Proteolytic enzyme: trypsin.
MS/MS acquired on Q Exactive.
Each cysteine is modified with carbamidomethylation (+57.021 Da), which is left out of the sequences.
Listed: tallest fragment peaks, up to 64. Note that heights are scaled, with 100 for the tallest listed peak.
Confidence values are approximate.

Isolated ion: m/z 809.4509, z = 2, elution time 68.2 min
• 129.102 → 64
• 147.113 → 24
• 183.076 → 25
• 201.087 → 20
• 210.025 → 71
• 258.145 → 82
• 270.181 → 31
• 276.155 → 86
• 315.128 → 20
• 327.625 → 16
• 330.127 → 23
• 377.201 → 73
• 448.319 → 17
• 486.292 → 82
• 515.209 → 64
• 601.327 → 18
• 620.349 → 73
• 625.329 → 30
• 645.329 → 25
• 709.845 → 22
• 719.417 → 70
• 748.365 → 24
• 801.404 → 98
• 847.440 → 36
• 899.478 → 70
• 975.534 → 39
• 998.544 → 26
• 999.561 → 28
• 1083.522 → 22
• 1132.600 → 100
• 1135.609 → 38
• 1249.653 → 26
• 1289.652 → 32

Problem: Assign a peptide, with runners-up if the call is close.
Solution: LGVVNHVVEANPIEK - confident

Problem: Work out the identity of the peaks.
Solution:
mz,ion
147.113,y1
276.155,y2
486.292,y4
899.478,y8
998.544,y9
1135.609,y10
1249.653,y11
625.329,y11²⁺
270.181,b3
620.349,b6
719.417,b7
1132.600,b11
129.102,y1-H2O
258.145,y2-H2O
183.076,int(EA-H2O)
201.087,int(EA)
315.128,int(EAN)

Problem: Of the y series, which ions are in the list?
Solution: y1, y2, y4, y8, y9, y10 and y11.

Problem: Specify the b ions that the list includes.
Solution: b3, b6, b7 and b11.

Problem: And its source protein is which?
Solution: Enoyl-CoA hydratase, mitochondrial (ech-5, O45106), residues 204 to 218.

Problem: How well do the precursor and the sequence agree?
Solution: Since the calculated m/z is 809.4516, the error works out to -0.8 ppm.